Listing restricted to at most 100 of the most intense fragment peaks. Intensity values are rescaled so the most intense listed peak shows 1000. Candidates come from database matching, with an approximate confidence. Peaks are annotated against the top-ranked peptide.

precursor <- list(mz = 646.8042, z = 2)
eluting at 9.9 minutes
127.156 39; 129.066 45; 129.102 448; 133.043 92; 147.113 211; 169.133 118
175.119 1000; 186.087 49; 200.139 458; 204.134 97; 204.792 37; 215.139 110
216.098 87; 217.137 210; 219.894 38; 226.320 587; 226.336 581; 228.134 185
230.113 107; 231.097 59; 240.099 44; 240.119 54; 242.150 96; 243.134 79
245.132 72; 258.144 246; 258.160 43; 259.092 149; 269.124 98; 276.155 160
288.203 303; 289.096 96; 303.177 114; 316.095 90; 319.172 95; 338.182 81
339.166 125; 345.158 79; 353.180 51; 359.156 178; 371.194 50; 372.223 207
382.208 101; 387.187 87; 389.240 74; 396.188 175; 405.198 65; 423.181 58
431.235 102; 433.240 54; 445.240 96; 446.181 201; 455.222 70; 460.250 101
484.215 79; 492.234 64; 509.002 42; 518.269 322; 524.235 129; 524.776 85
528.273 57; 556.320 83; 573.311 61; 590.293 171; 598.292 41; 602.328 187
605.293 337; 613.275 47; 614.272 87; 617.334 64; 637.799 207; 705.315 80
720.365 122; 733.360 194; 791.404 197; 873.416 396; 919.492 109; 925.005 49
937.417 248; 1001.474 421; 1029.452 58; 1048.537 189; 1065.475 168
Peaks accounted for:
* 175.119 = y1
* 303.177 = y2
* 431.235 = y3
* 518.269 = y4
* 605.293 = y5
* 733.360 = y6
* 937.417 = y8
* 1065.475 = y9
* 228.134 = b2
* 873.416 = y8-64
* 1001.474 = y9-64
* 524.235 = y9-18(2+)
* 338.182 = b3-18
* 339.166 = b3-17
* 396.188 = b4-17
* 200.139 = a2
* 637.799 = precursor-18(2+)
Likeliest peptide: QVQGM[+15.9949]QSSQQR
Est. probability: 99%
Mods: oxidation on M5
Molecular formula: C49H85N19O20S
Monoisotopic mass: 1291.5939 Da
Error: -0.0 ppm
Cleavages seen: 8 of 10
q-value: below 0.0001
Neutral mass: 1291.594 Da
Order taken from the database: Q1-V2, G4-M5

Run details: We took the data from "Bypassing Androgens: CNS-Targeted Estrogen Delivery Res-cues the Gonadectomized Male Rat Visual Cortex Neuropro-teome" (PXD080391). The sample is from Rattus norvegicus. Sample conditions: strain: Brown Norway; material: visual cortex. The proteins were cleaved with trypsin. MS/MS acquired on Orbitrap Exploris 480.